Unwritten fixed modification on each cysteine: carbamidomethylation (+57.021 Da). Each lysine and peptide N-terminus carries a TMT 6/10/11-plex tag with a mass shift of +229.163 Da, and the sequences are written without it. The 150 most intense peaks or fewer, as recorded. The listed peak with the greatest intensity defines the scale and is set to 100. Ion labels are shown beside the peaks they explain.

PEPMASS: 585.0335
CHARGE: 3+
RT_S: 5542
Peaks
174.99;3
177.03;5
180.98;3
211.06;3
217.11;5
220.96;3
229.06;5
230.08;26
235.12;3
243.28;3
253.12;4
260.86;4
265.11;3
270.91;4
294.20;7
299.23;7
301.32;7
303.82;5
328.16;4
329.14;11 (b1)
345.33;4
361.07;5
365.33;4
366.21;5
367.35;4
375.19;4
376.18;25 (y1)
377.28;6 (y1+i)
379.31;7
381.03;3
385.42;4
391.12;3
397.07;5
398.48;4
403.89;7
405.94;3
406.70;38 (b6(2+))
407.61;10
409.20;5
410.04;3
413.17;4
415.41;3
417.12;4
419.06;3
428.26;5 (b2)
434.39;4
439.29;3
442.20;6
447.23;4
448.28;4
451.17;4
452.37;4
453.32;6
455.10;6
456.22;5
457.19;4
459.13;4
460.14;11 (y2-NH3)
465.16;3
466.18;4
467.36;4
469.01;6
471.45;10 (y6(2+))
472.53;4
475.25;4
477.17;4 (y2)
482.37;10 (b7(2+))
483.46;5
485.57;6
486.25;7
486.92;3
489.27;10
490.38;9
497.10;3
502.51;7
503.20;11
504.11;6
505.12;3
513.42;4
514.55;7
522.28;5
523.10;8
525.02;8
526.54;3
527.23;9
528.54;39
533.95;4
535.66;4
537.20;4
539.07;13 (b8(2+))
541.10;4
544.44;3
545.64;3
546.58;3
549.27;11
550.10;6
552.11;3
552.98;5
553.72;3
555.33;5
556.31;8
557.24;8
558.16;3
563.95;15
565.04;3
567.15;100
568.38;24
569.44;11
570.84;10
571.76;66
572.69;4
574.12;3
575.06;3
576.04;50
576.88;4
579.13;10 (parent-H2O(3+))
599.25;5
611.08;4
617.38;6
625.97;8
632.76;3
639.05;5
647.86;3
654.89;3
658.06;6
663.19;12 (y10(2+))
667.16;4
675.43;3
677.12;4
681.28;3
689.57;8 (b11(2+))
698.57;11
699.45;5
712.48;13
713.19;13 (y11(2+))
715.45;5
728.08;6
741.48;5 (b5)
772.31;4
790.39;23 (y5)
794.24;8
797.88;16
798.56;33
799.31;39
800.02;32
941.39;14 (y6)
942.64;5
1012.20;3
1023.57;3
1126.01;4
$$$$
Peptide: VVSIIAELLSTK plus a sodium ion in place of a proton (+21.982 Da), site not determined
Estimated confidence: low

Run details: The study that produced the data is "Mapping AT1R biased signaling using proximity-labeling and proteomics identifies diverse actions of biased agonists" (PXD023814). This one is from Homo sapiens. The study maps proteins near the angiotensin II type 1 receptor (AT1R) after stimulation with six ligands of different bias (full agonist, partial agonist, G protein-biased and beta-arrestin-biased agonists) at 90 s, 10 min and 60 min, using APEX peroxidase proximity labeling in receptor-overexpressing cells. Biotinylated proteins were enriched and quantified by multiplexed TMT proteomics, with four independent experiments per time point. Sample details: material: cells (streptavidin-enriched proximity-labeled proteins); genotype: doxycycline-inducible AT1R-APEX overexpression; extract: biotin-streptavidin enrichment; method: TMT multiplexed labeling, Orbitrap. Proteins were cut into peptides with trypsin. Which fragmentation method? CID. Fragment masses are of low resolution, good to about 0.5 m/z.